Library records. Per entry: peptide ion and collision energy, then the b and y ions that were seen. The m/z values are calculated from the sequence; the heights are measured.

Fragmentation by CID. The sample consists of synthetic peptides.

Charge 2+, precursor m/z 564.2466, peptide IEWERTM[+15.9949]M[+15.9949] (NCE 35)
166.053 3 y1
243.134 34 b2
313.089 6 y2
414.136 10 y3
429.213 6 b3
443.183 60 y6^2+
481.724 2 b7^2+
507.705 9 y7^2+
558.256 2 b4
570.237 7 y4
699.280 19 y5
714.357 11 b5
815.405 8 b6
885.359 100 y6
962.440 18 b7
1014.402 5 y7

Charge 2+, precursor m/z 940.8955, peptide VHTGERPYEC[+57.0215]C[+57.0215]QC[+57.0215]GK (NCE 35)
338.182 6 b3
364.165 23 y3
492.223 4 y4
524.246 12 b5
615.272 1 b10^2+
652.254 20 y5
679.276 4 y10^2+
680.347 46 b6
695.287 3 b11^2+
743.797 1 y11^2+
759.317 20 b12^2+
772.308 16 y12^2+
777.400 8 b7
812.285 51 y6
822.832 100 y13^2+
839.332 32 b13^2+
867.843 40 b14^2+
891.361 31 y14^2+
1069.506 61 b9
1104.391 1 y8
1201.443 46 y9
1229.537 15 b10
1357.545 18 y10
1389.567 10 b11
1486.587 1 y11
1517.626 34 b12
1543.609 14 y12
1644.656 15 y13
1677.657 2 b13

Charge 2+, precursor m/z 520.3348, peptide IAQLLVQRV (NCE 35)
185.128 4 b2
274.187 12 y2
307.703 2 y5^2+
313.187 14 b3
402.246 25 y3
426.271 15 b4
428.274 22 y7^2+
461.795 100 b8^2+
463.793 12 y8^2+
501.314 49 y4
539.355 20 b5
614.398 29 y5
638.424 16 b6
727.482 18 y6
766.482 8 b7
855.541 6 y7
926.578 4 y8

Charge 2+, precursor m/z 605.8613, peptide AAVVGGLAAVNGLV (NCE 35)
231.170 6 y2
242.150 11 b3
341.218 22 b4
398.240 6 b5
402.235 22 y4
455.261 8 b6
501.303 17 y5
568.345 61 b7
572.340 36 y6
639.382 36 b8
643.377 28 y7
710.420 22 b9
756.461 6 y8
809.488 67 b10
813.483 3 y9
870.504 47 y10
923.531 11 b11
969.573 22 y11
980.552 100 b12
1093.636 47 b13

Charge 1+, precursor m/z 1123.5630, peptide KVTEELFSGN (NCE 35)
424.183 15 y4
458.261 12 b4
537.267 8 y5
587.304 27 b5
666.309 8 y6
700.388 69 b6
847.456 100 b7
896.400 4 y8
934.488 50 b8
991.509 35 b9